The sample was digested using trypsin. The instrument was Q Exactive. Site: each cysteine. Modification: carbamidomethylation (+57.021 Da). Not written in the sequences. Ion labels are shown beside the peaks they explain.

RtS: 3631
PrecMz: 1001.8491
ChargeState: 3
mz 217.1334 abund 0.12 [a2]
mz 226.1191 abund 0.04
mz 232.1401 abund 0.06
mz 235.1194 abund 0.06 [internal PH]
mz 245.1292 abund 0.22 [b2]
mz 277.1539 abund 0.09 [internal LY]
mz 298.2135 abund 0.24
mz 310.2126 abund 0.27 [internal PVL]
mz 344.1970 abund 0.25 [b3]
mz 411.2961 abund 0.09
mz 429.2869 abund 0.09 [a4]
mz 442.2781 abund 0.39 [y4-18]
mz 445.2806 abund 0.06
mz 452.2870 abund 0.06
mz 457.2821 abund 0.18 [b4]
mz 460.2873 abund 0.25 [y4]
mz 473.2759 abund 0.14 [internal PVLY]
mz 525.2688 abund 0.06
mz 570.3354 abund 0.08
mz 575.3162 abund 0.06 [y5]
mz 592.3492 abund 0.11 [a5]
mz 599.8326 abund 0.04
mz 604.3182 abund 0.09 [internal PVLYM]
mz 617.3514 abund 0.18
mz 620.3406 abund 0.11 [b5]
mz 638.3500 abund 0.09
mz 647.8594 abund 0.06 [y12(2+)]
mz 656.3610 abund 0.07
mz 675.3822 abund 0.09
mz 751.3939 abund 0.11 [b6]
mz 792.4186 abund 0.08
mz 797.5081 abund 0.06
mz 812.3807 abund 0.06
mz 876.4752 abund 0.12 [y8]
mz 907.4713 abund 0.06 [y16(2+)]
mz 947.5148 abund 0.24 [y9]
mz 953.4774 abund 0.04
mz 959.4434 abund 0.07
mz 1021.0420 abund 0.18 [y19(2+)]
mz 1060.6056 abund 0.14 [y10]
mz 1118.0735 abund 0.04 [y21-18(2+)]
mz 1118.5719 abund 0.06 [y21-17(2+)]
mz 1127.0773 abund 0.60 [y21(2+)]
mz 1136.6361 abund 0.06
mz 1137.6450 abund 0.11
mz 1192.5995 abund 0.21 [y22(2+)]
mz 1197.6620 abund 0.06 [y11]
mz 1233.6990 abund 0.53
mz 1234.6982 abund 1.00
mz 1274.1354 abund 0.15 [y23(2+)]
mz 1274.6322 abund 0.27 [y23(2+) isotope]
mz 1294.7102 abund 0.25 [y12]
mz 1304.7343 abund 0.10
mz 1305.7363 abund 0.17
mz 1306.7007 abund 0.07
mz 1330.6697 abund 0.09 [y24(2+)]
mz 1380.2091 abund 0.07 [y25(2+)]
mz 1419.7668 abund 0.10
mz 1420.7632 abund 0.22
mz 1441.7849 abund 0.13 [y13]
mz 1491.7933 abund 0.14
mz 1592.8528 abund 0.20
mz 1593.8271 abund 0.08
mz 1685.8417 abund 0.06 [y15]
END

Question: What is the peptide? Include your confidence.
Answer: {"FPVLYMPDGGLKEDFPHLATTVDTAIR": 0.99}

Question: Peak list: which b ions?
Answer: b2, b3, b4, b5 and b6.

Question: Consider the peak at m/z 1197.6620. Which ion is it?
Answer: m/z 1197.6620 is y11: the last 11 residues (HLATTVDTAIR), charge 1+.

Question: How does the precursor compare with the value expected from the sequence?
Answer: A theoretical m/z of 1001.8477 puts the error at +1.4 ppm.

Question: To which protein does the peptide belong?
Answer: Esterase (MXAN_6056, Q1CZI2), residues 75 to 101.